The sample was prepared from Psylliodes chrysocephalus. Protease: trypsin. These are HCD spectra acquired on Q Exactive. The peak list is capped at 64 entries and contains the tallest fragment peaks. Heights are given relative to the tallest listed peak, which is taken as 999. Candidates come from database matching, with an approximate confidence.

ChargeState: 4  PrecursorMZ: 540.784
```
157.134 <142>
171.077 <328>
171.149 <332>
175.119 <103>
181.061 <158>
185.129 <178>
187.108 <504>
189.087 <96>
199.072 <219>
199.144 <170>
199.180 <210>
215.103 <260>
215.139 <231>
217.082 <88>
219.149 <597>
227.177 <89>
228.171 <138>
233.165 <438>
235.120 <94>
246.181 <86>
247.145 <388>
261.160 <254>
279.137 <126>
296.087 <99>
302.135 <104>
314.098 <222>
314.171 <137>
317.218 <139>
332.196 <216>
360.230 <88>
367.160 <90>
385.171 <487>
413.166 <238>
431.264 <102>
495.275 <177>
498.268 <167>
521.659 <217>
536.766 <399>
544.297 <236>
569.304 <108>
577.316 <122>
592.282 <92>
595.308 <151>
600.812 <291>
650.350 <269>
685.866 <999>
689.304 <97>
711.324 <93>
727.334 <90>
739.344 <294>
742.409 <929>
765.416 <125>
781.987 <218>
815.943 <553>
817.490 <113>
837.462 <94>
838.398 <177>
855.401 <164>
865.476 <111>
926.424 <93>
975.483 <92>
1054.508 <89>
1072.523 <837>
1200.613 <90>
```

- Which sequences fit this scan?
  ESDVVFLAVKPHVFC(cam)DAVK - 99%

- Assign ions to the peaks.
  157.134: internal-LA-CO, 171.149: internal-VV-CO, 185.129: internal-LA, 187.108: internal-DV-CO, 189.087: a2, 199.072: b2-H2O, 199.144: internal-VV, 215.103: internal-DV, 217.082: b2, 219.149: internal-VF-CO, 228.171: y2-H2O, 233.165: internal-FL-CO, 235.120: internal-PH, 246.181: y2, 247.145: internal-VF, 261.160: internal-FL, 302.135: internal-SDV, 314.098: b3-H2O, 314.171: internal-DVV, 317.218: y3, 332.196: internal-FLA, 360.230: internal-VFL, 413.166: b4-H2O, 431.264: internal-VFLA, 495.275: y13+++, 536.766: y9++, 544.297: y14+++, 577.316: y15+++, 600.812: y10++, 650.350: y11++, 685.866: y12++, 739.344: y6, 742.409: y13++, 815.943: y14++, 865.476: y15++, 1054.508: y9-H2O, 1072.523: y9, 1200.613: y10

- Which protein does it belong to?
  Pyrroline-5-carboxylate reductase (PSYICH_LOCUS9884, A0A9P0GHM4), residues 91 to 109.

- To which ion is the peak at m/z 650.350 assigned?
  Peak m/z 650.350 -> y11++: the last 11 residues (VKPHVFCDAVK), charge 2+.